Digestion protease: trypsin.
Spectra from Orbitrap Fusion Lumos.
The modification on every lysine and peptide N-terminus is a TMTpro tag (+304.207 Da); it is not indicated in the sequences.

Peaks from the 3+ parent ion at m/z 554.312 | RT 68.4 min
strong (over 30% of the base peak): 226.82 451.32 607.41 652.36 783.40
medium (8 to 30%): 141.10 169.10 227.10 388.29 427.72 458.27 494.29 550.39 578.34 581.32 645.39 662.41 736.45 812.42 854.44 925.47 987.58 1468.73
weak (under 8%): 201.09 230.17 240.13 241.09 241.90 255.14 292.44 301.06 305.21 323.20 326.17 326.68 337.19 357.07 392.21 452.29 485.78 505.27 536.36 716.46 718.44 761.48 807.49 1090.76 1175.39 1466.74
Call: FQ(deam)AMAAEGVK, secure, 99%
Chemical formula: C62[13C]14H123N13[15N]4O21S | Theoretical neutral mass: 1659.9151 Da | Explained intensity: 50% | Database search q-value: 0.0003
Labelled peaks:
ion	m/z
b3	652.36
y1	451.32
b4	783.40
y3	607.41
b5	854.44
y2	550.39
b2	581.32
y4	736.45
b6	925.47
Q(deam)A internal	201.09
b1	452.29
intact tag	305.21
y4-H2O	718.44
y5	807.49